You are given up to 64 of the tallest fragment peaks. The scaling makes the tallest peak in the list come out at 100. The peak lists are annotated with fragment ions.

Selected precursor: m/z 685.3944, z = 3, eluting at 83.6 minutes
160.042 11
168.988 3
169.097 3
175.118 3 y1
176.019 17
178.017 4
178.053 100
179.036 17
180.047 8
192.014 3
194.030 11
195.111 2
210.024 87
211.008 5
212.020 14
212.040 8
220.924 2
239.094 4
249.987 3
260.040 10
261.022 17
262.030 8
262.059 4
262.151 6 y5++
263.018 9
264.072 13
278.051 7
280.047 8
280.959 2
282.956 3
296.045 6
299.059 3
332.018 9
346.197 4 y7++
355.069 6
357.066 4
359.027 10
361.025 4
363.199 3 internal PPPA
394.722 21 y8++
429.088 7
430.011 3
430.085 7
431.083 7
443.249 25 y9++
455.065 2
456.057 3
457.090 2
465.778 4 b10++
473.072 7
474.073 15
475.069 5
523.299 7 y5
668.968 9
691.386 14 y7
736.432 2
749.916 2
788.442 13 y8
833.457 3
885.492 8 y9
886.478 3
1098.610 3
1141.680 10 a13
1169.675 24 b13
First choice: AAVGPARLPPPAAPPPAPPPGR (probable)
Modified residues: none
Monoisotopic mass: 2053.1585 Da
Precursor error: +1.4 ppm
Matched intensity: 22%
Cleavages seen: 6 of 21
Taxon: Mus musculus

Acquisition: Species in the dataset: Homo sapiens and Mus musculus. Digest: trypsin. Tandem mass spectra were obtained on Q Exactive.